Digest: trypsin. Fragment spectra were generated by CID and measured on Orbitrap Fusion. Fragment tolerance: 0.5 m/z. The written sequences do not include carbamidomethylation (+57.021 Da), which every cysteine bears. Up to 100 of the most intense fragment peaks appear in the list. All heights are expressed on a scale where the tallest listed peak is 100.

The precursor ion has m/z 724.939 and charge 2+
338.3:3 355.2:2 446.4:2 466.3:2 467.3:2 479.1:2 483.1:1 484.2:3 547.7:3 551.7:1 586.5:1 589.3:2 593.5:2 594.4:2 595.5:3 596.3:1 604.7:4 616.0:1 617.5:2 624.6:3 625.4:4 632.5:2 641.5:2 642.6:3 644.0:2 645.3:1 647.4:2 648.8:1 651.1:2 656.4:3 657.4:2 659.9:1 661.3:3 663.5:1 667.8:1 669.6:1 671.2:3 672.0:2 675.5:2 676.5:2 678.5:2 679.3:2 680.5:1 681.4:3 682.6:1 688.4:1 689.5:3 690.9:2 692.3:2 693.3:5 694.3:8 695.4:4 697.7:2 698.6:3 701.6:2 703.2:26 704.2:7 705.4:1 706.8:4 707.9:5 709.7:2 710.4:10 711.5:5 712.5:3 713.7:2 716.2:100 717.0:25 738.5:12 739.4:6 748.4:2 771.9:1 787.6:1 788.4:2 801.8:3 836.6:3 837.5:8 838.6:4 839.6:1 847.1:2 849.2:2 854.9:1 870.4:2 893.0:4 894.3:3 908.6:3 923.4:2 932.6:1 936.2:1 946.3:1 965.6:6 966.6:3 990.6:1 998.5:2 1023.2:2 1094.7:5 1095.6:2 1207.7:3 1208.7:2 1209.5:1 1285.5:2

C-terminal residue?
Lysine, symbol K.

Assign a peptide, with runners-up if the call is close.
QLIEKVPFYAIK
P(correct): 99%
Alternatives: none

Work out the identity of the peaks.
716.2 p-H2O++ | 738.5 y6 | 837.5 y7 | 739.4 y6 M+1 | 965.6 y8 | 1094.7 y9 | 711.5 b6 | 838.6 y7 M+1 | 484.2 b4 | 966.6 y8 M+1 | 338.3 b3-NH3 | 1207.7 y10 | 1095.6 y9 M+1 | 594.4 b5-H2O | 1208.7 y10 M+1

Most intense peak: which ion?
It is p-H2O++ at m/z 716.2: the whole peptide after loss of water.

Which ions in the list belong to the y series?
y6, y7, y8, y9 and y10.